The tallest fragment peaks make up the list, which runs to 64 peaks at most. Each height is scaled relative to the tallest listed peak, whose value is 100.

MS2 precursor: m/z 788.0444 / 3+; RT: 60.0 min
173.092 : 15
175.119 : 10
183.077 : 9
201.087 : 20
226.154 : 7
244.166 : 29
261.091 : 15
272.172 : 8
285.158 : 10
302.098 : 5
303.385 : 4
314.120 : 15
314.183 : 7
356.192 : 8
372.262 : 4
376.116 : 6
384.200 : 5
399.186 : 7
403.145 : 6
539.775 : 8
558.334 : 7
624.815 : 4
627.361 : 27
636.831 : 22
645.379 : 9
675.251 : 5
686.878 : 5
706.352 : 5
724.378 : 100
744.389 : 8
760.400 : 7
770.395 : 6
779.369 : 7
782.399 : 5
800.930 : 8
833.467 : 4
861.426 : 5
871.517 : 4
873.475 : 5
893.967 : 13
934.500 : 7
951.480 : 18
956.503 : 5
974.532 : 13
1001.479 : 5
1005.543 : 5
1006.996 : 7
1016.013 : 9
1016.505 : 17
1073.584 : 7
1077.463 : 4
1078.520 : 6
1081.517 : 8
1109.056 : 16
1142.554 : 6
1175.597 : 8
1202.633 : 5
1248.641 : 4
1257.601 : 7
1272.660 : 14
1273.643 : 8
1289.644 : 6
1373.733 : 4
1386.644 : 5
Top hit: EAMEDGEIDGNKVTLDW[+15.9949]AKPK
Conf.: 75%
Observed mass: 2361.111 Da
Interpreted peaks:
mz,ion
244.166,y2
372.262,y3
645.379,y5
760.400,y6
873.475,y7
974.532,y8
1073.584,y9
686.878,y12²⁺
744.389,y13²⁺
800.930,y14²⁺
893.967,y16²⁺
951.480,y17²⁺
1016.013,y18²⁺
1081.517,y19²⁺
201.087,b2
226.154,y2-H2O
956.503,y8-H2O
1006.996,y18-H2O²⁺
183.077,b2-H2O
314.120,b3-H2O
173.092,a2
302.098,internal EDG
376.116,internal MED
1016.505,y18²⁺+i

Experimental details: The origin of the sample is Homo sapiens. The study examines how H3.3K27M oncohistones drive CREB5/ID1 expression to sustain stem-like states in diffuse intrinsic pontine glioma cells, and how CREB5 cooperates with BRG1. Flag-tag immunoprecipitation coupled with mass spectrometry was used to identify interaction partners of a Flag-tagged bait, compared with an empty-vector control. The sample: material: anti-Flag immunoprecipitate from whole-cell lysate; extract: Flag affinity pull-down, SDS-PAGE gel bands. The protease used was trypsin. Precursors were fragmented using HCD; instrument: Q Exactive HF.